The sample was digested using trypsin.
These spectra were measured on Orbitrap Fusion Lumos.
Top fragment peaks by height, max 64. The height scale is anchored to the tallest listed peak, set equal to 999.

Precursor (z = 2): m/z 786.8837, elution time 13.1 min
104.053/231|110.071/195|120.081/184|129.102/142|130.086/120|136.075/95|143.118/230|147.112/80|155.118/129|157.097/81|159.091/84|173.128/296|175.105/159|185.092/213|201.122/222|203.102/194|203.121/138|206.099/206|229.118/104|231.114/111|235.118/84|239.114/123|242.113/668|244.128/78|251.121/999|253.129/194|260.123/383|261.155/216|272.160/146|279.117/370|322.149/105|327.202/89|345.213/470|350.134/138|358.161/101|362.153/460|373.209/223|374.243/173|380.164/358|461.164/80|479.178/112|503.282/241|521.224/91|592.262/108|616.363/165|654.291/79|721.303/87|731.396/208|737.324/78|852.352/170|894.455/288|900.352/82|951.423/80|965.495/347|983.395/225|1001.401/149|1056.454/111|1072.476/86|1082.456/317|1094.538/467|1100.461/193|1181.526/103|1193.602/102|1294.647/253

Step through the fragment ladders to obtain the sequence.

With a charge of 2+, the precursor at m/z 786.8837 amounts to 1571.753 Da as a neutral molecule.

Stepping through the y ions from the C-terminus, beginning from water plus a proton (19.018):
y1 147.112: +128.094 = K
y2 261.155: +114.043 = N
y3 374.243: +113.088 = L/I
y4 503.282: +129.039 = E
y5 616.363: +113.081 = L/I
y6 731.396: +115.033 = D
y7 894.455: +163.059 = Y
y8 965.495: +71.040 = A
y9 1094.538: +129.043 = E
y10 1193.602: +99.064 = V
y11 1294.647: +101.045 = T
Subtracting the last y ion from MH+: 278.11 = a gap consistent with F + M

The b ladder begins at 1.007 (a proton) and is read from the N-terminus:
b2 279.117: +278.110 = a gap consistent with D + Y, or F + M
b3 380.164: +101.047 = T

Sequence with mass gaps: <278.110>TVEAYDLELNK. I and L are not distinguished.

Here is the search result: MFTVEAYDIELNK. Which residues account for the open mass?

- MF: calculated 278.109, observed 278.110
Its calculated mass is 1571.754 Da, and the precursor gives 1571.753.

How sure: almost certain, 99%
Annotated peaks:
m/z 104.053: immonium M
m/z 120.081: immonium F
m/z 129.102: y(1)-H2O
m/z 130.086: y(1)-NH3
m/z 136.075: immonium Y
m/z 147.112: y(1)
m/z 173.128: internal-TV-CO
m/z 201.122: internal-TV
m/z 229.118: internal-VE
m/z 244.128: y(2)-NH3
m/z 251.121: a(2)
m/z 261.155: y(2)
m/z 279.117: b(2)
m/z 350.134: internal-AYD
m/z 358.161: internal-DIE
m/z 362.153: b(3)-H2O
m/z 374.243: y(3)
m/z 380.164: b(3)
m/z 479.178: internal-EAYD
m/z 503.282: y(4)
m/z 521.224: internal-YDIE
m/z 616.363: y(5)
m/z 731.396: y(6)
m/z 894.455: y(7)
m/z 965.495: y(8)
m/z 1094.538: y(9)
m/z 1181.526: b(10)-H2O
m/z 1193.602: y(10)
m/z 1294.647: y(11)